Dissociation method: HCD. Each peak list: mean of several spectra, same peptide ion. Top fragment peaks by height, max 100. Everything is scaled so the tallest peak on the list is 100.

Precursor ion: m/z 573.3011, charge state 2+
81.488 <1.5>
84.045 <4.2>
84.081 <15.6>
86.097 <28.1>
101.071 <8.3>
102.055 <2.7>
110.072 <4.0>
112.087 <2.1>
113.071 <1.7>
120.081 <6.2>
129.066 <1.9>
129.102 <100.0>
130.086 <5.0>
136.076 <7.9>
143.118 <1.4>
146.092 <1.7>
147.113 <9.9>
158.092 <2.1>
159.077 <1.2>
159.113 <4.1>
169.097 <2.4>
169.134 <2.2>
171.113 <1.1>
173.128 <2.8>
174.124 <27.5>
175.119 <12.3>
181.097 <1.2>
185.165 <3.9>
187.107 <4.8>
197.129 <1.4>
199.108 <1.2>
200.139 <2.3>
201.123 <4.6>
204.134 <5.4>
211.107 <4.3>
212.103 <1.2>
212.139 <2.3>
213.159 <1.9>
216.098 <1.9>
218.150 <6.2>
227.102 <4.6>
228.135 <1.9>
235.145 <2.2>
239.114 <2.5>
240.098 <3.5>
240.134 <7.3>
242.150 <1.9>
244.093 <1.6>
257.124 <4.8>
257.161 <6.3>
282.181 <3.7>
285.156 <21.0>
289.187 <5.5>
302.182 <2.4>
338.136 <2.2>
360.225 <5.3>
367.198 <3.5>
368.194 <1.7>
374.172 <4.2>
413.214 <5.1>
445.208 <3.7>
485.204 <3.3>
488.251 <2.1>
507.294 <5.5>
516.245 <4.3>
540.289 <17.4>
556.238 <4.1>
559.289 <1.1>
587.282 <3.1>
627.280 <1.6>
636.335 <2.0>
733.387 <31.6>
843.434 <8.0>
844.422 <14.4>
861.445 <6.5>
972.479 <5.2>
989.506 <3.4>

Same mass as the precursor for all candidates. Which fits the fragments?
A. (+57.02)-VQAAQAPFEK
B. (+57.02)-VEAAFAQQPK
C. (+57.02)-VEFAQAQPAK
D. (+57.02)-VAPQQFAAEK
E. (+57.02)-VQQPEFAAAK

E, that is, (+57.02)-VQQPEFAAAK. The b and y ion matches total 4 for A, 2 for B, 3 for C, 3 for D and 12 for E.

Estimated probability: 0.99
Fragment annotation: E-18 immonium at 84.045 | K-17 immonium at 84.081 | Q immonium at 101.071 | E immonium at 102.055 | F immonium at 120.081 | a1 at 129.102 | y1-17 at 130.086 | y1 at 147.113 | internal PE-28 at 199.108 | y2-18 at 200.139 | y2-17 at 201.123 | y2 at 218.150 | internal PE at 227.102 | internal QQ at 257.124 | a2 at 257.161 | b2 at 285.156 | y3 at 289.187 | y4 at 360.225 | y7^2+ at 367.198 | internal PEF at 374.172 | b3 at 413.214 | internal PEFA at 445.208 | y5 at 507.294 | internal PEFAA at 516.245 | internal PEFAAA at 587.282 | y6 at 636.335 | y7 at 733.387 | y8-18 at 843.434 | y8-17 at 844.422 | y8 at 861.445 | y9-17 at 972.479 | y9 at 989.506